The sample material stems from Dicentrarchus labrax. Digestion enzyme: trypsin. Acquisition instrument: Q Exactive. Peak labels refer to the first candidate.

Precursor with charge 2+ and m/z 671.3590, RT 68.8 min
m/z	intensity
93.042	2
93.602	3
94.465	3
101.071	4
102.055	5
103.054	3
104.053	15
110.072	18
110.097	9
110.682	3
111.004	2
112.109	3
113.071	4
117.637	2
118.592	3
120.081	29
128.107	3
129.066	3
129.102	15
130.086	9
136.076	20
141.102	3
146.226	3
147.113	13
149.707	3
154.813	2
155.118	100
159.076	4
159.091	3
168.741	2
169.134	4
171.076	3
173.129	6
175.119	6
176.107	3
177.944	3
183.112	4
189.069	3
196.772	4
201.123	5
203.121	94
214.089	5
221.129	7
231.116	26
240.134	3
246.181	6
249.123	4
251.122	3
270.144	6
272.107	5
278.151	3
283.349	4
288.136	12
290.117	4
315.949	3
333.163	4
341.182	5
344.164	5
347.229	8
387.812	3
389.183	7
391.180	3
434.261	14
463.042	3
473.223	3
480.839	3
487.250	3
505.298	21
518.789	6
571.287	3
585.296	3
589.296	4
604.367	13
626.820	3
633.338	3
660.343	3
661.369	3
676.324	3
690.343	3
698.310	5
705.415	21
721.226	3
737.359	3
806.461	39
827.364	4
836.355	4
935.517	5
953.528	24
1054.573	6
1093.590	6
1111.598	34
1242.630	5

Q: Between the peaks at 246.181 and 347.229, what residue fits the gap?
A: They sit 101.048 apart, and that matches threonine (T) (residue mass 101.048).

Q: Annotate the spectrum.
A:
| m/z | ion |
|---|---|
| 147.11 | y1 |
| 246.18 | y2 |
| 347.23 | y3 |
| 434.26 | y4 |
| 505.30 | y5 |
| 604.37 | y6 |
| 705.42 | y7 |
| 806.46 | y8 |
| 953.53 | y9 |
| 1054.57 | y10 |
| 1111.60 | y11 |
| 1242.63 | y12 |
| 231.12 | b2 |
| 288.14 | b3 |
| 389.18 | b4 |
| 129.10 | y1-H2O |
| 130.09 | y1-NH3 |
| 935.52 | y9-H2O |
| 518.79 | y10-H2O²⁺ |
| 1093.59 | y11-H2O |
| 203.12 | a2 |
| 159.08 | internal-GT |
| 173.13 | internal-TV-CO |
| 183.11 | internal-TV-H2O |
| 189.07 | internal-MG |
| 201.12 | internal-TV |
| 221.13 | internal-TF-CO |
| 249.12 | internal-TF |
| 272.11 | internal-MGT-H2O |
| 290.12 | internal-MGT |
| 104.05 | Imm-M |
| 120.08 | Imm-F |

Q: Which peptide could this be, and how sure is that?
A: VMGTFTTVASTVK
ID confidence: very high

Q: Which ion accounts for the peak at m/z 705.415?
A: The ion y7 accounts for m/z 705.415: the last 7 residues (TVASTVK), charge 1+.